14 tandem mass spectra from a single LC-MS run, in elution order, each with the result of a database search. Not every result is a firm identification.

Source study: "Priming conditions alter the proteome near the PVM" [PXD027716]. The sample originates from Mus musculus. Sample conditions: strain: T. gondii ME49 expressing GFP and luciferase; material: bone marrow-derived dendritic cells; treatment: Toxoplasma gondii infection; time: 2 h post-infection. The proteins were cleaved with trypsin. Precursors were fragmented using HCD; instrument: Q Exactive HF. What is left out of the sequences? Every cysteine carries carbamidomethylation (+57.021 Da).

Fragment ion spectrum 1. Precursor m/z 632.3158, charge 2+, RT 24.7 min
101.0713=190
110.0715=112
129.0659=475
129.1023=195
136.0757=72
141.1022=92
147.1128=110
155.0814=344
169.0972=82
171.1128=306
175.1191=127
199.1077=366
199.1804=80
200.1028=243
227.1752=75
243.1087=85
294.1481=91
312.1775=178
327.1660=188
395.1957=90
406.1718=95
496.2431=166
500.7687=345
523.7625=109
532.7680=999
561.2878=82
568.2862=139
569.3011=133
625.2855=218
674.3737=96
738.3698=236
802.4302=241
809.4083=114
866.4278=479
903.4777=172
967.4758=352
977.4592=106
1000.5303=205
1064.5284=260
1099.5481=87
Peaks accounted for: 147.1128 -> y1+ +K; 294.1481 -> y2+ +M[Oxidation]; 395.1957 -> y3+ +T; 496.2431 -> y4+ +T; 625.2855 -> y5+ +E; 738.3698 -> y6+ +I; 809.4083 -> y7+ +A; 866.4278 -> y8+ +G; 967.4758 -> y9+ +T; 1064.5284 -> y10+ +P; 532.7680 -> y10++; 568.2862 -> y11++ +A; 129.0659 -> b2+ +GA; 200.1028 -> b3+ +A; 129.1023 -> y1-H2O+; 561.2878 -> y5-CH4SO+; 674.3737 -> y6-CH4SO+; 802.4302 -> y8-CH4SO+; 903.4777 -> y9-CH4SO+; 1000.5303 -> y10-CH4SO+; 500.7687 -> y10-CH4SO++; 523.7625 -> y10-H2O++; 101.0713 -> a2+; 141.1022 -> int(AP-CO); 169.0972 -> int(AP); 171.1128 -> int(PT-CO); 199.1077 -> int(PT); 327.1660 -> int(APTG)
Candidates, best first:
1) GAAPTGAIETTM[Oxidation]K (confidence 0.99)
PTMs: oxidation on M12
Monoisotopic mass: 1262.6177 Da
Bonds covered: 11 of 12
Order not fixed by the main ion series: G1-A2

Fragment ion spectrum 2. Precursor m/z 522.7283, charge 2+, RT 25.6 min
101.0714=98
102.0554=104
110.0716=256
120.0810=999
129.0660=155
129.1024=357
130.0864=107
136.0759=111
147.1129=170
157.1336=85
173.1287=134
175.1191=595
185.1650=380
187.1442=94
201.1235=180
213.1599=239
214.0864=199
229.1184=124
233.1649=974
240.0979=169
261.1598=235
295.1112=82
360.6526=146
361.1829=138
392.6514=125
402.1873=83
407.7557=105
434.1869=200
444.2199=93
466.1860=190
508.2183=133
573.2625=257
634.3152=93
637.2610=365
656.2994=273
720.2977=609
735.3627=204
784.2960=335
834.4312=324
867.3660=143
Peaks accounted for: 175.1191 -> y1+ +R; 361.1829 -> y3+ +AD; 508.2183 -> y4+ +M[Oxidation]; 637.2610 -> y5+ +E; 784.2960 -> y6+ +M[Oxidation]; 392.6514 -> y6++; 466.1860 -> y7++ +F; 261.1598 -> b2+ +LF; 444.2199 -> y4-CH4SO+; 573.2625 -> y5-CH4SO+; 720.2977 -> y6-CH4SO+; 360.6526 -> y6-CH4SO++; 867.3660 -> y7-CH4SO+; 434.1869 -> y7-CH4SO++; 233.1649 -> a2+; 295.1112 -> int(FM[Oxidation]); 102.0554 -> immonium E; 120.0810 -> immonium F
Candidates, best first:
1) LFM[Oxidation]EM[Oxidation]ADR (confidence 0.99)
PTMs: oxidation on M3 and oxidation on M5
Monoisotopic mass: 1043.4416 Da
Bonds covered: 6 of 7
Order not fixed by the main ion series: A6-D7

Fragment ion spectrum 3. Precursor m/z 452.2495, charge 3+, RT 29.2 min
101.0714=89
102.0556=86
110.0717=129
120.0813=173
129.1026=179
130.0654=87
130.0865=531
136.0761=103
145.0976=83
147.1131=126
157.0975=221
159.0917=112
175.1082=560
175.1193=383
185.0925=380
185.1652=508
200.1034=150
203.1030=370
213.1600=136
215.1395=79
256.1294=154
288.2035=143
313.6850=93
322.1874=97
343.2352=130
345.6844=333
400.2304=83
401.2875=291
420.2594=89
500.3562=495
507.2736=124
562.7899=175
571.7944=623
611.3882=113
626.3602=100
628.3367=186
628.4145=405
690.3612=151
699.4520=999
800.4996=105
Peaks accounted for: 175.1193 -> y1+ +R; 507.2736 -> y8++; 571.7944 -> y9++ +E; 628.3367 -> y10++ +I; 213.1600 -> b2+ +VI; 562.7899 -> y9-H2O++; 185.1652 -> a2+; 102.0556 -> immonium E
Candidates, best first:
1) VIEEEEVVRPR (confidence 0.90)
PTMs: none
Monoisotopic mass: 1353.7252 Da
Bonds covered: 4 of 10
Order not fixed by the main ion series: E4-P10
Likely co-fragmented peptide: TTAQVLIR, 2+, precursor 451.28. Ions: 203.1030 -> b2+; 288.2035 -> y2+; 401.2875 -> y3+; 500.3562 -> y4+; 628.4145 -> y5+; 699.4520 -> y6+; 800.4996 -> y7+

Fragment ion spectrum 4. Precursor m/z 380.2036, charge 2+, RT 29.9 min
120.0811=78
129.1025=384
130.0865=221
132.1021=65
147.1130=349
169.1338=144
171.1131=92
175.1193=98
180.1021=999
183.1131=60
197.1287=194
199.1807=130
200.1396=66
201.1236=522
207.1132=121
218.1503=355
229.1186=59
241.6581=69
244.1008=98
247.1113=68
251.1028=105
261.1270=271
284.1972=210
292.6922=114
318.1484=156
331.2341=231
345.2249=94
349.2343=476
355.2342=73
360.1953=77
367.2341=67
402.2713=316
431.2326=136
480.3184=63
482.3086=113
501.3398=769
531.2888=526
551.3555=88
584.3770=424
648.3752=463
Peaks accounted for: 175.1193 -> y1+ +R; 345.2249 -> y3+ +IG; 531.2888 -> y5+ +GE; 229.1186 -> b2+ +DL; 201.1236 -> a2+
Candidates, best first:
1) DLGEIGR (confidence 0.35)
2) other (confidence 0.65)

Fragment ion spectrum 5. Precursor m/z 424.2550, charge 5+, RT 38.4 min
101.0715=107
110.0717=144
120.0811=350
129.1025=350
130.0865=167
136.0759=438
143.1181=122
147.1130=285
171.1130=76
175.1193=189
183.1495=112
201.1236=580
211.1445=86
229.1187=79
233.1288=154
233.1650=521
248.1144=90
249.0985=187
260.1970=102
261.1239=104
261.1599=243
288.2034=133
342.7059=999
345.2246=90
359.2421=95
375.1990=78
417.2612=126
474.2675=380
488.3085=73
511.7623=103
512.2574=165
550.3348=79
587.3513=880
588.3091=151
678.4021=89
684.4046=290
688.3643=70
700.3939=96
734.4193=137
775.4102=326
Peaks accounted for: 147.1130 -> y1+ +K; 260.1970 -> y2+ +L; 488.3085 -> y4+ +DL; 129.1025 -> b2++ +KK; 359.2421 -> b6++; 130.0865 -> y1-NH3+; 110.0717 -> immonium H
Candidates, best first:
1) KKPIHLISSSDRPGLDLLK (confidence 0.90)
PTMs: none
Monoisotopic mass: 2116.2368 Da
Bonds covered: 5 of 18
Order not fixed by the main ion series: P3-L6, I7-L15, D16-L17

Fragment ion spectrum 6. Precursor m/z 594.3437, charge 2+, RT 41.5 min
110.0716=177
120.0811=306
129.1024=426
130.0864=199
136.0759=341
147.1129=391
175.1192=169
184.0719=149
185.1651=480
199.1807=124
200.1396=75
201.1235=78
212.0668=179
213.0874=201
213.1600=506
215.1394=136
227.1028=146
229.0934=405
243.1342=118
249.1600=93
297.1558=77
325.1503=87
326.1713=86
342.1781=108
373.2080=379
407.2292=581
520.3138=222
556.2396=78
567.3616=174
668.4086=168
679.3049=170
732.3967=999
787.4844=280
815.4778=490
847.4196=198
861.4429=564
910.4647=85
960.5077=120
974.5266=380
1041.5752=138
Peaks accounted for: 147.1129 -> y1+ +K; 373.2080 -> y3+ +PE; 668.4086 -> b6+; 815.4778 -> b7+ +F; 1041.5752 -> b9+ +PE; 129.1024 -> y1-H2O+; 130.0864 -> y1-NH3+; 787.4844 -> a7+; 120.0811 -> immonium F
Candidates, best first:
1) RLVEIGFPEK (confidence 0.90)
PTMs: none
Monoisotopic mass: 1186.6710 Da
Bonds covered: 3 of 9
Order not fixed by the main ion series: R1-G6, P8-E9
Likely co-fragmented peptide: NNLDPDLPYK, 2+, precursor 594.80. Ions: 229.0934 -> b2+; 342.1781 -> b3+; 407.2292 -> y3+; 520.3138 -> y4+; 732.3967 -> y6+; 847.4196 -> y7+; 960.5077 -> y8+

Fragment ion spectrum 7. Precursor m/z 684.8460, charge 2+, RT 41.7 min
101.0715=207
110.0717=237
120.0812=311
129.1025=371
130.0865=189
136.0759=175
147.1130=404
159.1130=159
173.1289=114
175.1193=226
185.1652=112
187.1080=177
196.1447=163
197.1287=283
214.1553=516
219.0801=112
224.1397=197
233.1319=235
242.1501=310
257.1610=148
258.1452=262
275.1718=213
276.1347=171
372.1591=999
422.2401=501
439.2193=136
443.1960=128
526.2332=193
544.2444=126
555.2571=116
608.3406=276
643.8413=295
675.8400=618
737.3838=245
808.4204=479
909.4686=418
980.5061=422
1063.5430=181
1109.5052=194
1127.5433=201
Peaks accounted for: 147.1130 -> y1+ +K; 275.1718 -> y2+ +Q; 422.2401 -> y3+ +F; 608.3406 -> y5+ +SV; 737.3838 -> y6+ +E; 808.4204 -> y7+ +A; 909.4686 -> y8+ +T; 980.5061 -> y9+ +A; 1127.5433 -> y10+ +M[Oxidation]; 242.1501 -> b2+ +QL; 129.1025 -> y1-H2O+; 130.0865 -> y1-NH3+; 257.1610 -> y2-H2O+; 258.1452 -> y2-NH3+; 1063.5430 -> y10-CH4SO+; 224.1397 -> b2-H2O+; 372.1591 -> b3-NH3+; 443.1960 -> b4-NH3+; 544.2444 -> b5-NH3+; 101.0715 -> a1+; 214.1553 -> a2+; 675.8400 -> p-H2O++; 159.1130 -> int(SV-CO); 187.1080 -> int(SV); 219.0801 -> int(M[Oxidation]A); 276.1347 -> int(FQ); 120.0812 -> immonium F
Candidates, best first:
1) QLM[Oxidation]ATAESVFQK (confidence 0.99)
PTMs: oxidation on M3
Monoisotopic mass: 1367.6755 Da
Bonds covered: 9 of 11
Order not fixed by the main ion series: Q1-L2, S8-V9

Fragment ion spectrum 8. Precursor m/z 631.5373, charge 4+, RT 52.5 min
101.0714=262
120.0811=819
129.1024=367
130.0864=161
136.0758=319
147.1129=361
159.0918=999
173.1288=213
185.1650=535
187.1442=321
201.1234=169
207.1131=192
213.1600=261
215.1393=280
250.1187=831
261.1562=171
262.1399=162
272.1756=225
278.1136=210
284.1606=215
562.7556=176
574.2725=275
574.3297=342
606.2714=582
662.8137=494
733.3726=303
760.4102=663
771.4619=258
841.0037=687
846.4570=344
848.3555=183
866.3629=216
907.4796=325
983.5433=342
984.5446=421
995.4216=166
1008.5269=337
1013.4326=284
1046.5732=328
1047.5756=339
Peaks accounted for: 147.1129 -> y1+ +K; 262.1399 -> y2+ +D; 562.7556 -> y9++; 606.2714 -> y10++ +S; 662.8137 -> y11++ +L; 866.3629 -> b7+; 1013.4326 -> b8+ +F; 129.1024 -> y1-H2O+; 130.0864 -> y1-NH3+; 574.2725 -> y10-CH4SO++; 848.3555 -> b7-H2O+; 995.4216 -> b8-H2O+; 101.0714 -> immonium Q; 120.0811 -> immonium F; 159.0918 -> immonium W
Candidates, best first:
1) EQVHEDQFWLSFEGRPM[Oxidation]EDK (confidence 0.90)
PTMs: oxidation on M17
Monoisotopic mass: 2522.1172 Da
Bonds covered: 7 of 19
Order not fixed by the main ion series: E1-Q7, F12-E18

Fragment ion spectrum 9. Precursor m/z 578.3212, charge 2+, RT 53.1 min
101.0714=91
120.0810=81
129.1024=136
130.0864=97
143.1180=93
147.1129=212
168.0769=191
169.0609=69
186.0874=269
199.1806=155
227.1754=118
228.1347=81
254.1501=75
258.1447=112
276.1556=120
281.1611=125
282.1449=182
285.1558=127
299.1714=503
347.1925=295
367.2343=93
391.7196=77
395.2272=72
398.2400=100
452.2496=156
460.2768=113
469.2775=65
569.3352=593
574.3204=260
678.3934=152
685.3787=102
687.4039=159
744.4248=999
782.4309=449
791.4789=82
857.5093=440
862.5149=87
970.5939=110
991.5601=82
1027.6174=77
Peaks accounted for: 685.3787 -> y5+; 782.4309 -> y6+ +P; 391.7196 -> y6++; 227.1754 -> b2+ +LL; 199.1806 -> a2+
Candidates, best first:
1) LLM[Oxidation]PPLWNR (confidence 0.90)
PTMs: oxidation on M3
Monoisotopic mass: 1154.6270 Da
Bonds covered: 3 of 8
Order not fixed by the main ion series: P5-R9
Likely co-fragmented peptide: QGLLGINIAEK, 2+, precursor 578.34. Ions: 147.1129 -> y1+; 186.0874 -> b2+; 276.1556 -> y2+; 299.1714 -> b3+; 347.1925 -> y3+; 460.2768 -> y4+; 469.2775 -> b5+; 574.3204 -> y5+; 687.4039 -> y6+; 744.4248 -> y7+; 857.5093 -> y8+; 970.5939 -> y9+; 1027.6174 -> y10+

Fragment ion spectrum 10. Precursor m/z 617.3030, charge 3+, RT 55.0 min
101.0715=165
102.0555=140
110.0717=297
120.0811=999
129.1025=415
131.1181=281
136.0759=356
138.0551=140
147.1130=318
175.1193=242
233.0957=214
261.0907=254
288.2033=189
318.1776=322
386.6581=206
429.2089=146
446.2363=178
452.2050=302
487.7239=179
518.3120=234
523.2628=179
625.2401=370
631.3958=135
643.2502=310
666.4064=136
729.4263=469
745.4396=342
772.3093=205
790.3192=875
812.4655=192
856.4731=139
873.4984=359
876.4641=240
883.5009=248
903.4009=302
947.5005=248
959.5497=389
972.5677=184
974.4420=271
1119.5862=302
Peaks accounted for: 147.1130 -> y1+ +K; 318.1776 -> y3+ +GN; 446.2363 -> y4+ +Q; 729.4263 -> y7+ +LGL; 876.4641 -> y8+ +M[Oxidation]; 947.5005 -> y9+ +A; 643.2502 -> b6+; 790.3192 -> b7+ +F; 903.4009 -> b8+ +L; 452.2050 -> b8++; 974.4420 -> b9+ +A; 487.7239 -> b9++; 129.1025 -> y1-H2O+; 429.2089 -> y4-NH3+; 812.4655 -> y8-CH4SO+; 883.5009 -> y9-CH4SO+; 625.2401 -> b6-H2O+; 772.3093 -> b7-H2O+; 386.6581 -> b7-H2O++; 101.0715 -> immonium Q; 102.0555 -> immonium E; 110.0717 -> immonium H; 120.0811 -> immonium F
Candidates, best first:
1) HGM[Oxidation]EATFLAM[Oxidation]LGLQGNK (confidence 0.99)
PTMs: oxidation on M3 and oxidation on M10
Monoisotopic mass: 1848.8862 Da
Bonds covered: 8 of 16
Order not fixed by the main ion series: H1-T6, L11-L13, G15-N16

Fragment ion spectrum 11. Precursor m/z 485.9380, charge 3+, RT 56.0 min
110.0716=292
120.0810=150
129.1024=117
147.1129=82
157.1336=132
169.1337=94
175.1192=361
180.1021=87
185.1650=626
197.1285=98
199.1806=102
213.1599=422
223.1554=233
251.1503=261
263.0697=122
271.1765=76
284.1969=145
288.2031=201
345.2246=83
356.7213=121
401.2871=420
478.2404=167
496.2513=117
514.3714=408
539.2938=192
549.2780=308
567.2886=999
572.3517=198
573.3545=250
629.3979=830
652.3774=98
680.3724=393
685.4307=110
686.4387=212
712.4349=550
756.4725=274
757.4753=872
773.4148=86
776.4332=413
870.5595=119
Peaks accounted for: 175.1192 -> y1+ +R; 288.2031 -> y2+ +L; 401.2871 -> y3+ +L; 514.3714 -> y4+ +L; 629.3979 -> y5+ +D; 776.4332 -> y6+ +M[Oxidation]; 251.1503 -> b2+ +HI; 496.2513 -> b5+ +GTS; 567.2886 -> b6+ +A; 680.3724 -> b7+ +I; 271.1765 -> y2-NH3+; 712.4349 -> y6-CH4SO+; 478.2404 -> b5-H2O+; 549.2780 -> b6-H2O+; 223.1554 -> a2+; 539.2938 -> a6+; 652.3774 -> a7+; 263.0697 -> int(M[Oxidation]D); 110.0716 -> immonium H
Candidates, best first:
1) HIGTSAIM[Oxidation]DLLLR (confidence 0.98)
PTMs: oxidation on M8
Monoisotopic mass: 1454.7915 Da
Bonds covered: 9 of 12
Order not fixed by the main ion series: H1-I2, G3-S5
Likely co-fragmented peptide: VLAINILGR, 2+, precursor 484.82. Ions: 213.1599 -> b2+; 284.1969 -> b3+; 345.2246 -> y3+; 572.3517 -> y5+; 685.4307 -> y6+; 756.4725 -> y7+

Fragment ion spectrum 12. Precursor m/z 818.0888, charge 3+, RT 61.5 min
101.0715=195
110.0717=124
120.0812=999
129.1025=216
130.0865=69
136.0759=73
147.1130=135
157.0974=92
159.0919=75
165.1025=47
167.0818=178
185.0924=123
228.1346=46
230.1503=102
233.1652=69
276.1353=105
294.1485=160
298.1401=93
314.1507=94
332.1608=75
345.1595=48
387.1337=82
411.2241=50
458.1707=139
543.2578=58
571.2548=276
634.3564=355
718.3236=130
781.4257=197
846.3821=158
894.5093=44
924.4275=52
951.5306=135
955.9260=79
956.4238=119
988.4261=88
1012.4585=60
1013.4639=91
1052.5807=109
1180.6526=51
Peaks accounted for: 147.1130 -> y1+ +K; 634.3564 -> y6+; 781.4257 -> y7+ +F; 894.5093 -> y8+ +I; 951.5306 -> y9+ +G; 1052.5807 -> y10+ +T; 228.1346 -> b2+ +IN; 129.1025 -> y1-H2O+; 130.0865 -> y1-NH3+; 101.0715 -> immonium Q; 120.0812 -> immonium F; 159.0919 -> immonium W
Candidates, best first:
1) INKDWLEGTSQGATGIFPGSFVK (confidence 0.90)
PTMs: none
Monoisotopic mass: 2451.2434 Da
Bonds covered: 7 of 22
Order not fixed by the main ion series: I1-N2, K3-A13, P18-V22

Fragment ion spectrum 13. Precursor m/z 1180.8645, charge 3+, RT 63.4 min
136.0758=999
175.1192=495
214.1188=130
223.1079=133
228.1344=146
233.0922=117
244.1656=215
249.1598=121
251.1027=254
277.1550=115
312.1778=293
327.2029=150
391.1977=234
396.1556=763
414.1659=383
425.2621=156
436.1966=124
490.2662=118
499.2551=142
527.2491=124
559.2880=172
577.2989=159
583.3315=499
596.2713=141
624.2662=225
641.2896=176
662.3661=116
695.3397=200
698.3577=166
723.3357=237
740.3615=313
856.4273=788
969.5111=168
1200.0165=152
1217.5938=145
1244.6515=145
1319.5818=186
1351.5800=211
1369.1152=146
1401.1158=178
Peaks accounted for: 175.1192 -> y1+ +R; 312.1778 -> y2+ +H; 425.2621 -> y3+ +L; 583.3315 -> y5+ +SA; 698.3577 -> y6+ +D; 856.4273 -> y8+ +GT; 969.5111 -> y9+ +I; 1217.5938 -> y11+ +M[Oxidation]T; 1200.0165 -> y22++; 1351.5800 -> y25++ +GM[Oxidation]V; 1401.1158 -> y26++ +V; 251.1027 -> b2+ +YS; 414.1659 -> b3+ +Y; 527.2491 -> b4+ +L; 641.2896 -> b5+ +N; 740.3615 -> b6+ +V; 391.1977 -> y7-H2O++; 1319.5818 -> y25-CH4SO++; 1369.1152 -> y26-CH4SO++; 233.0922 -> b2-H2O+; 396.1556 -> b3-H2O+; 624.2662 -> b5-NH3+; 723.3357 -> b6-NH3+; 223.1079 -> a2+; 499.2551 -> a4+; 214.1188 -> int(NV); 228.1344 -> int(LN); 249.1598 -> int(YL-CO); 277.1550 -> int(YL); 327.2029 -> int(LNV); 490.2662 -> int(YLNV); 136.0758 -> immonium Y
Candidates, best first:
1) YSYLNVVGM[Oxidation]VGSIDNDFCGTDM[Oxidation]TIGTDSALHR (confidence 0.90)
PTMs: oxidation on M9 and oxidation on M22
Monoisotopic mass: 3539.5643 Da
Bonds covered: 15 of 31
Order not fixed by the main ion series: Y1-S2, G8-V10, G11-D21, M22-T23, G25-T26, S28-A29

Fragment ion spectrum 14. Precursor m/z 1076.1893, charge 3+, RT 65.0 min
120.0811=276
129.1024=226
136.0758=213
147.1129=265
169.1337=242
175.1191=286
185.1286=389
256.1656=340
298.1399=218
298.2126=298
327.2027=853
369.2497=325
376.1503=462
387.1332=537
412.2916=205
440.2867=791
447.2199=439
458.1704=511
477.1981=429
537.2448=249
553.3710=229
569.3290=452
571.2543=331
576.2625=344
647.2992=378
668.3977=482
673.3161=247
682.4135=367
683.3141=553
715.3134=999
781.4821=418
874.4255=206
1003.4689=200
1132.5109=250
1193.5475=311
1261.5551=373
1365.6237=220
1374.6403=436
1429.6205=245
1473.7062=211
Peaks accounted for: 175.1191 -> y1+ +R; 537.2448 -> y4+ +NTM[Oxidation]; 1429.6205 -> y12+; 715.3134 -> y12++; 1365.6237 -> y12-CH4SO+; 683.3141 -> y12-CH4SO++; 136.0758 -> immonium Y
Candidates, best first:
1) WVDTQVVLALPYDTPVPGYM[Oxidation]NNTVNTM[Oxidation]R (confidence 0.60)
2) other (confidence 0.40)